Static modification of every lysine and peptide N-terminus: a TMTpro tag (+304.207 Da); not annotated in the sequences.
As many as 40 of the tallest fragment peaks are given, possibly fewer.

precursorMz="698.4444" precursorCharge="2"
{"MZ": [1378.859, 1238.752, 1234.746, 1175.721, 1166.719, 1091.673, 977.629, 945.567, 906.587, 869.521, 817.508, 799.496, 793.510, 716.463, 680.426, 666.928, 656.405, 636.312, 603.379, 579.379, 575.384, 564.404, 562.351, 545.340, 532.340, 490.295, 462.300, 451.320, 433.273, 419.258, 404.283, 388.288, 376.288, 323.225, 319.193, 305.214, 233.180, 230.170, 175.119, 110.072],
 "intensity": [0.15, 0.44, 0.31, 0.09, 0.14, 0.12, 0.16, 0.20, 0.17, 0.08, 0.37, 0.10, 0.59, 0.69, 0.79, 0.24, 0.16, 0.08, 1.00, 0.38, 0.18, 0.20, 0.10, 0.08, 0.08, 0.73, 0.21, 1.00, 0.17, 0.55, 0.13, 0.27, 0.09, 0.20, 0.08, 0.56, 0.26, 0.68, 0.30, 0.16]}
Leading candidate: NAILTQK [high, 99%]
Elemental formula: C50[13C]14H112N12[15N]4O17 | Error: +0.0 ppm | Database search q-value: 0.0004 | Source protein: Dimethylaniline monooxygenase [N-oxide-forming] 2 (Fmo2, Q8K2I3) | Residues: 486-492 | Species: Mus musculus
Peaks accounted for:
451.32 y1 +K
579.38 y2 +Q
680.43 y3 +T
793.51 y4 +L
906.59 y5 +I
977.63 y6 +A
419.26 b1 +N
490.30 b2 +A
603.38 b3 +I
716.46 b4 +L
817.51 b5 +T
945.57 b6 +Q
562.35 y2-NH3
799.50 b5-H2O
462.30 a2
575.38 a3
305.21 whole tag

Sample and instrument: Biological source: Mus musculus. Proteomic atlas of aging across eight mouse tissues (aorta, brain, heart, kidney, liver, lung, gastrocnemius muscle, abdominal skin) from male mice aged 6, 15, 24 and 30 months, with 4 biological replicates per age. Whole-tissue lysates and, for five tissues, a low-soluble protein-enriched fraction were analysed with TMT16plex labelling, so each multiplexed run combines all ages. The digesting enzyme was trypsin. Acquired on Orbitrap Fusion Lumos.